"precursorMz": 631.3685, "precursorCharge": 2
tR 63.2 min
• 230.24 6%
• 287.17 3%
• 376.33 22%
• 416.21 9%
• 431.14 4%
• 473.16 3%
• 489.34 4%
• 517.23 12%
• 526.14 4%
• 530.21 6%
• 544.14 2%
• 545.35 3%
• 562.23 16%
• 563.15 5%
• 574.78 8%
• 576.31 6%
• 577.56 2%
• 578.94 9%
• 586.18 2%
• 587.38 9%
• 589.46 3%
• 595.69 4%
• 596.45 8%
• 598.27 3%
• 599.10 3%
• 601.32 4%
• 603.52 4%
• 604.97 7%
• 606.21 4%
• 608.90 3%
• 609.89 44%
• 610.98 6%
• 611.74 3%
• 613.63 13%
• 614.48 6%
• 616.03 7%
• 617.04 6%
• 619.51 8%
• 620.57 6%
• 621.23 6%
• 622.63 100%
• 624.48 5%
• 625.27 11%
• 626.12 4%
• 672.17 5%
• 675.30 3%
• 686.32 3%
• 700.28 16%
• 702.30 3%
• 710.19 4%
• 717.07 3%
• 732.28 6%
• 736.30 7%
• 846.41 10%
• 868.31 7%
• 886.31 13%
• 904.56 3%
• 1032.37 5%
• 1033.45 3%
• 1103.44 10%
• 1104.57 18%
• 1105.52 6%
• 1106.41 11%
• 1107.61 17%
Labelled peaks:
376.33  y1
562.23  y2
675.30  y3
732.28  y4
846.41  y5
287.17  b1
416.21  b2
530.21  b3
587.38  b4
700.28  b5
886.31  b6
868.31  b6-H2O
622.63  prec-H2O++
563.15  y2 iso1
Suggested sequence: (tmt)-GENGIWK(tmt)
Match probability: 0.99
Modified residues: a TMT 6/10/11-plex tag on the N-terminus and a TMT 6/10/11-plex tag on K7
Elemental formula: C52[13C]8H94N12[15N]2O15
Monoisotopic mass: 1260.7232 Da
Mass error: -0.6 ppm
Bonds covered: 6 of 6
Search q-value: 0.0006
Species: Mus musculus
Neutral mass: 1260.722 Da

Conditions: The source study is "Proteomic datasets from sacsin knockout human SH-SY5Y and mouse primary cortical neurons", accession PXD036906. The sample originates from Mus musculus. Proteolysis: trypsin. Fragmentation: CID. Fragments were measured at unit resolution, so match them within 0.5 m/z.